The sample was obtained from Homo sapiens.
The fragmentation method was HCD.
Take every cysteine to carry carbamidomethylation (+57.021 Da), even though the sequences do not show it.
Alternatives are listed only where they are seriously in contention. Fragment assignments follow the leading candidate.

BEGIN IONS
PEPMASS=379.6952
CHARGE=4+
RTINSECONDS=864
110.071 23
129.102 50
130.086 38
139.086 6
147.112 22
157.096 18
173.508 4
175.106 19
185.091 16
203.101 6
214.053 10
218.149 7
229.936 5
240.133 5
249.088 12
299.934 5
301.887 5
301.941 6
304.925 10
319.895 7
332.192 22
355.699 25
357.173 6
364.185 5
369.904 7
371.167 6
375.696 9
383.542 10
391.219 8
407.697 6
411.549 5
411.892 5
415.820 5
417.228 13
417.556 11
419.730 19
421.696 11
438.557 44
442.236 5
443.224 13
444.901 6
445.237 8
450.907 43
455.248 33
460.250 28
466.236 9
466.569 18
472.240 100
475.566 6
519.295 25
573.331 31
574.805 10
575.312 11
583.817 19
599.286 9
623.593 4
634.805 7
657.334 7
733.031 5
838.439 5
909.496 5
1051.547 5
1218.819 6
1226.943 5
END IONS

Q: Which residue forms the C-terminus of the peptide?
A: The residue is lysine (K).

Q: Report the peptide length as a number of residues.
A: A total of 15 residues.

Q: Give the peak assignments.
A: 147.112 (y1) | 218.149 (y2) | 332.192 (y4) | 460.250 (y5) | 573.331 (y6) | 355.699 (y7^2+) | 391.219 (y8^2+) | 838.439 (y9) | 419.730 (y9^2+) | 909.496 (y10) | 455.248 (y10^2+) | 519.295 (y11^2+) | 583.817 (y12^2+) | 657.334 (y13^2+) | 438.557 (y13^3+) | 472.240 (y14^3+) | 203.101 (b2) | 129.102 (y1-H2O) | 130.086 (y1-NH3) | 443.224 (y5-NH3) | 574.805 (y12-H2O^2+) | 185.091 (b2-H2O) | 175.106 (a2) | 249.088 (TM[Oxidation] internal) | 110.071 (imm H) | 575.312 (y12-H2O^2+ isotope)

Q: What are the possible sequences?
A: TTM[Oxidation]EKAGAHLQGGAK, high, 99%